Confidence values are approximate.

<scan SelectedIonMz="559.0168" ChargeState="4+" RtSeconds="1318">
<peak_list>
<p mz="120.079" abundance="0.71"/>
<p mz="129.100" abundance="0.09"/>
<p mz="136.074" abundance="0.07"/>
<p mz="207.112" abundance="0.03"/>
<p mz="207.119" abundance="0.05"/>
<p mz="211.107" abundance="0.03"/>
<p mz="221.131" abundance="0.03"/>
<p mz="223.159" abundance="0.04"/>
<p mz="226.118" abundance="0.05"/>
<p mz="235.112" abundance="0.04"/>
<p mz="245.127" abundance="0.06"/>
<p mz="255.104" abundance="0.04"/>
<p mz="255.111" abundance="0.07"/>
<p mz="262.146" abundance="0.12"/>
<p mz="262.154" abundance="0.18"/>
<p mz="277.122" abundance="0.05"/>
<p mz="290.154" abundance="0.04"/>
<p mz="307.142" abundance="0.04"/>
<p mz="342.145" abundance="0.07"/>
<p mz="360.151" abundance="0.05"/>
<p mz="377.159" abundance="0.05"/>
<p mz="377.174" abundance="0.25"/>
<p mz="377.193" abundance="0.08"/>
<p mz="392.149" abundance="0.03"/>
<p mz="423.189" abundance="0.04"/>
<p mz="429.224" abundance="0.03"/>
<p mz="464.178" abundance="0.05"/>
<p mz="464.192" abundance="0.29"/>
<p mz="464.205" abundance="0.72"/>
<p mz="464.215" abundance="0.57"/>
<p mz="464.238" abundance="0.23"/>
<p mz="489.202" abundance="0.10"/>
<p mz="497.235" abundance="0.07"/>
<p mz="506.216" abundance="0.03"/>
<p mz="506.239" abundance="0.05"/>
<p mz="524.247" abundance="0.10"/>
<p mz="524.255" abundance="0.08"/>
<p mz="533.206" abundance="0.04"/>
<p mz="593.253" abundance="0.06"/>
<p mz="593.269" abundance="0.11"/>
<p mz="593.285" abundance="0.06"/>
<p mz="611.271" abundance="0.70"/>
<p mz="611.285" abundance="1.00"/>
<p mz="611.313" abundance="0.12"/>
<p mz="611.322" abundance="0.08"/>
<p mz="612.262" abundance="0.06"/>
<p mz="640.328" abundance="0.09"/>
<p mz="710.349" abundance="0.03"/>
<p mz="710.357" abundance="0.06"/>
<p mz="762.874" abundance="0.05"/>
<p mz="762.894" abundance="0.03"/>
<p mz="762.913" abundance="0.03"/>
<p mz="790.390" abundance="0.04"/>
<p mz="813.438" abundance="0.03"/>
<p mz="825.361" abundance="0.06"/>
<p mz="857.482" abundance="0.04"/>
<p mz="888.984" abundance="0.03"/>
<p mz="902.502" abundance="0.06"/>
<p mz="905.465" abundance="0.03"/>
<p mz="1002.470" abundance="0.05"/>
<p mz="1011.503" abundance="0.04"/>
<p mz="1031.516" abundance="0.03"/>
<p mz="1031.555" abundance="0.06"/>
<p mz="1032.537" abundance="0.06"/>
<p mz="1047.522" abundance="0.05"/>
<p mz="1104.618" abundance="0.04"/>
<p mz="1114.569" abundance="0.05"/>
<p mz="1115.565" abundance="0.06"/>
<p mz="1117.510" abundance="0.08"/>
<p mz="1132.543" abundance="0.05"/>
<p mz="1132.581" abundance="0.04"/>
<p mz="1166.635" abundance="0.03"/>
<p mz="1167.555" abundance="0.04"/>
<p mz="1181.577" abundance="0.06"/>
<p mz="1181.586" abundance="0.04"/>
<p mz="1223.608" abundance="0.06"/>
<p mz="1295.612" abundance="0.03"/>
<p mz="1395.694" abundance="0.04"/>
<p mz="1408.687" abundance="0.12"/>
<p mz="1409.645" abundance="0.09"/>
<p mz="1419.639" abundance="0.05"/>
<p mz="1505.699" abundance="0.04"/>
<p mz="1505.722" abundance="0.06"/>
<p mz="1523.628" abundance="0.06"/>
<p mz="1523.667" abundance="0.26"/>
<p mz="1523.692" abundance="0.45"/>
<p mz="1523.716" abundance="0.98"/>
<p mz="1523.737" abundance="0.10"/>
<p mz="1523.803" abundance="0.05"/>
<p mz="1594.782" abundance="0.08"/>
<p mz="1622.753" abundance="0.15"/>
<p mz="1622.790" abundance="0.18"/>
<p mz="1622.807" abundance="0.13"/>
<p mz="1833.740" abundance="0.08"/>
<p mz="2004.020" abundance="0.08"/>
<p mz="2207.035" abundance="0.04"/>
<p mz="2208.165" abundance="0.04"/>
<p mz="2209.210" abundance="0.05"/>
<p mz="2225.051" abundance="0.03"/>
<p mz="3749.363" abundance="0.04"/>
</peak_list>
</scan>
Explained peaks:
262.154: y2
377.174: y3
464.205: y4
611.285: y5
710.349: y6
825.361: y7
902.502: b7
1031.516: b8
1132.581: b9
640.328: b10²⁺
1408.687: b11
1523.716: b12
1622.790: b13
245.127: y2-NH3
360.151: y3-NH3
593.269: y5-H2O
593.253: y10-NH3²⁺
211.107: b2-NH3
1114.569: b9-H2O
1115.565: b9-NH3
1505.699: b12-H2O
1594.782: a13
207.112: internal FS-CO
235.112: internal FS
277.122: internal FE
392.149: internal FED
506.239: internal FSDR
120.079: immonium F
Potential peptides: {"INDKRFQETFEDVFSDRS": "confident"}
PTMs: none
Molecular formula: C97H145N27O34
Share of listed intensity explained: 45%
Cleavages seen: 10 of 17
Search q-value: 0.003
Protein match: Tartrate-resistant acid phosphatase type 5 (ACP5, P13686)
Organism: Homo sapiens
Order taken from the database: I1-Q7, R17-S18

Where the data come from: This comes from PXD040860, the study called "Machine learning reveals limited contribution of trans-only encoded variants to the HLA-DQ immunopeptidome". The sample is from Homo sapiens. Sample details: run type: fraction series; strain: IHW09004; material: HLA-homozygous B lymphoblastoid cells; medium: RPMI with 15% fetal bovine serum and sodium pyruvate; extract: HLA-DQ-bound peptides (SPVL3 antibody affinity eluate); fraction: RP-HPLC fraction 24. A protease was not used on the sample before the peptides were measured. Data were collected on TripleTOF 5600.